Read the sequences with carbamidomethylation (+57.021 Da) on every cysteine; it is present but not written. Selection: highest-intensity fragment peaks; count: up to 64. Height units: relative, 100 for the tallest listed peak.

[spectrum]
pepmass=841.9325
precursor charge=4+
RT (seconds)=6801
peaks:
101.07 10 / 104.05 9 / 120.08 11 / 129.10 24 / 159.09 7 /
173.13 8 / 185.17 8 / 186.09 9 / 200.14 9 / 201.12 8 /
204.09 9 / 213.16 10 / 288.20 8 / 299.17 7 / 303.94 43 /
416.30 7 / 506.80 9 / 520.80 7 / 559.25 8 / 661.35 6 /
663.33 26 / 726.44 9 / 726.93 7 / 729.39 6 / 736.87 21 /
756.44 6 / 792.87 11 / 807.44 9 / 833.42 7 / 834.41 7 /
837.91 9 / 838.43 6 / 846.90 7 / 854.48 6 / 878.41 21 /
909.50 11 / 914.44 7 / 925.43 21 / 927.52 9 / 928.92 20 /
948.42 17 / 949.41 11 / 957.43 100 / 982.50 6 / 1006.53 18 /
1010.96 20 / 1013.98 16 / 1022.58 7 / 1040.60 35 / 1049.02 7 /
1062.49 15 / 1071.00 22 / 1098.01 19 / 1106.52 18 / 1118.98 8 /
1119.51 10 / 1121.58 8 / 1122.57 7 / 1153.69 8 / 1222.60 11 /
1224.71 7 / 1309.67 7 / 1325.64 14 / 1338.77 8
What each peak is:
y3 +RLK: 416.30
y6 +FED: 807.44
y8 +QA: 1006.53
y9 +D: 1121.58
y10 +T: 1222.60
y11++ +V: 661.35
y15++: 878.41
y16++ +T: 928.92
y17++ +G: 957.43
y18++ +L: 1013.98
y19++ +N: 1071.00
y20++ +A: 1106.52
b8: 927.52
b9 +L: 1040.60
b9++: 520.80
b10 +I: 1153.69
b11 +A: 1224.71
b12 +N: 1338.77
b13++ +L: 726.44
b21++: 1122.57
y1-H2O: 129.10
y3-NH3++: 200.14
y17-CH4SO++: 925.43
y17-H2O++: 948.42
y19-NH3++: 1062.49
y20-NH3++: 1098.01
b8-H2O: 909.50
b9-H2O: 1022.58
internal-SL-CO: 173.13
internal-AN: 186.09
internal-SL: 201.12
internal-IAN: 299.17
Q immonium: 101.07
M immonium: 104.05
F immonium: 120.08
Potential peptides:
  VKLQELESLIANLGTGDDM(+15.99)VTDQAFEDRLK: fairly confident, 90%
Mods: oxidation on M19
Precursor mass error: +4.2 ppm
Bond coverage: 14 of 29
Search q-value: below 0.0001
Taxon: Mus musculus

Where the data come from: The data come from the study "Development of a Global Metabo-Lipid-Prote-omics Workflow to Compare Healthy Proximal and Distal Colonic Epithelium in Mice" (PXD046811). Sample: Mus musculus. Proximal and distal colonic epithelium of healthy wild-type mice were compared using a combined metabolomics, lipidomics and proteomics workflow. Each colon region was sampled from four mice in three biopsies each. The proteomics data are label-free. Enzyme: trypsin. Mass spectrometer: Q Exactive HF-X. Fragmentation method: HCD.